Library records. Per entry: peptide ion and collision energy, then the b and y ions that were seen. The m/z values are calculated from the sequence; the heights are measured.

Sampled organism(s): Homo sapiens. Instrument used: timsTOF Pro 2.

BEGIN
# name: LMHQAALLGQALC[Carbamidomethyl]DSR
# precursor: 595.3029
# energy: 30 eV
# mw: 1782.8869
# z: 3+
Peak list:
325.6500[4912] (y5(2+)); 510.2493[7017] (b4); 510.2506[3567] (y9(2+))
537.2086[5381] (y4); 650.2927[6958] (y5); 652.3235[6313] (b6)
721.3298[6084] (y6); 765.4076[7837] (b7); 849.3883[5264] (y7)
878.4917[3508] (b8); 906.4098[6899] (y8); 1134.6089[10000] (b11)
END

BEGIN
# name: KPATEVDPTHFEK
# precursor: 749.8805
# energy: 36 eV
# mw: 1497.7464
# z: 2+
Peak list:
297.1921[5479] (b3); 423.2238[5298] (y3); 560.2827[3425] (y4)
626.3508[3926] (b6); 741.3777[10000] (b7); 758.3832[3469] (y6)
838.4305[913] (b8); 873.4101[3789] (y7); 939.4782[3105] (b9)
1076.5371[2374] (b10); 1273.6060[1963] (y11); 1370.6587[3745] (y12)
END

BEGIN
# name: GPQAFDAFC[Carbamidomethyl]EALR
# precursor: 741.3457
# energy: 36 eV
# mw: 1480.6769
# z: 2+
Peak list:
354.1772[4158] (b4); 687.3097[4626] (b7); 795.3818[10000] (y6)
866.4189[4158] (y7); 981.4459[4580] (y8); 1123.4513[3879] (b10)
1128.5143[3552] (y9); 1199.5514[2150] (y10); 1327.6100[4485] (y11)
END

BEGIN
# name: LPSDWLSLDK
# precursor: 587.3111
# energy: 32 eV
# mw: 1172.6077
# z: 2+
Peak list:
375.2238[8984] (y3); 462.2558[7500] (y4); 575.3399[8516] (y5)
599.2824[6953] (b5); 712.3665[7344] (b6); 761.4192[8281] (y6)
876.4462[4531] (y7); 963.4782[10000] (y8)
END

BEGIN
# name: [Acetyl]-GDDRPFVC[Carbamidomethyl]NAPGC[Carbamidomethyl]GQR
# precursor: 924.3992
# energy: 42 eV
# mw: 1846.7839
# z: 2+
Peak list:
303.1775[5327] (y2); 330.0932[10000] (b3); 486.1943[7563] (b4)
674.3039[724] (y6); 745.3410[8223] (y7); 859.3839[3223] (y8)
1019.4146[7695] (y9); 1174.4946[3552] (b10); 1328.5688[5527] (b12)
1362.6041[3420] (y12)
END

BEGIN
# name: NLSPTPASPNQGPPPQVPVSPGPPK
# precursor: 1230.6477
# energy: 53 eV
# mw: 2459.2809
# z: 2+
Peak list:
582.3246[7271] (y6); 768.3887[8184] (b8); 778.4457[6250] (y8)
1199.6783[10000] (y12); 1296.7311[6934] (y13)
END

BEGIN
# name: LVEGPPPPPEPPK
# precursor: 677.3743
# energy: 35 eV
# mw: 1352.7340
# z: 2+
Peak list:
213.1598[6011] (b2); 341.2183[4683] (y3); 342.2024[5952] (b3)
399.2238[7979] (b4); 496.2766[1735] (b5); 567.3137[7573] (y5)
593.3293[6416] (b6); 664.3665[5200] (y6); 690.3821[2428] (b7)
761.4192[10000] (y7); 858.4720[8672] (y8); 955.5247[5317] (y9)
1012.5462[5781] (y10); 1013.5302[3411] (b10); 1141.5887[3005] (y11)
END

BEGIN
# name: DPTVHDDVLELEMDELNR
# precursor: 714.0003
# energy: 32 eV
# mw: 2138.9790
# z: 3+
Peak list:
289.1619[1237] (y2); 402.2459[2690] (y3); 413.2031[2083] (b4)
440.1958[3276] (b8(2+)); 453.7029[976] (y7(2+)); 496.7378[2343] (b9(2+))
510.2449[2886] (y8(2+)); 531.2885[3948] (y4); 550.2620[2734] (b5)
561.2591[3667] (b10(2+)); 617.8011[2234] (b11(2+)); 646.3155[7529] (y5)
665.2889[2451] (b6); 682.3224[1736] (b12(2+)); 777.3560[9478] (y6)
780.3159[1497] (b7); 864.3989[1519] (y14(2+)); 869.8774[3103] (b15(2+))
879.3843[10000] (b8); 906.3986[1887] (y7); 964.4569[955] (y16(2+))
992.4683[2234] (b9); 1019.4826[4404] (y8); 1121.5110[3818] (b10)
1148.5253[2754] (y9); 1234.5950[1865] (b11); 1261.6093[1367] (y10)
1363.6376[217] (b12)
END

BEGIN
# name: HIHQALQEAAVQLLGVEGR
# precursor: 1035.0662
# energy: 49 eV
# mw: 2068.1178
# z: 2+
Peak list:
516.2678[5386] (b4); 517.2729[6665] (y5); 587.3049[7759] (b5)
743.4410[5640] (y7); 828.4475[6860] (b7); 871.4996[4424] (y8)
957.4901[8589] (b8); 970.5680[7627] (y9); 1028.5272[10000] (b9)
1041.6051[3845] (y10); 1112.6422[5576] (y11); 1439.7754[5259] (b13)
1552.8595[4614] (b14); 1553.8646[3975] (y15)
END

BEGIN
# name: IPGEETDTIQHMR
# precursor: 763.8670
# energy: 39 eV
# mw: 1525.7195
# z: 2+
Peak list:
211.1441[8281] (b2); 306.1594[2886] (y2); 397.2082[5806] (b4)
443.2184[8765] (y3); 526.2507[8418] (b5); 571.2769[2406] (y4)
627.2985[3059] (b6); 684.3610[4778] (y5); 742.3254[2130] (b7)
785.4087[10000] (y6); 843.3730[5601] (b8); 900.4356[4949] (y7)
956.4571[1203] (b9); 1001.4833[9106] (y8); 1084.5157[3127] (b10)
1130.5259[5054] (y9); 1221.5746[619] (b11); 1259.5685[2957] (y10)
1316.5900[3540] (y11); 1413.6427[2783] (y12)
END

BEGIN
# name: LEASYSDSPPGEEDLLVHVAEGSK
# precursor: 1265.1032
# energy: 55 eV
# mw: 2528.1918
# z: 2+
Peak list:
590.3144[10000] (y6); 727.3734[7183] (y7); 766.3254[7959] (b7)
853.3574[5049] (b8); 950.4102[9126] (b9)
END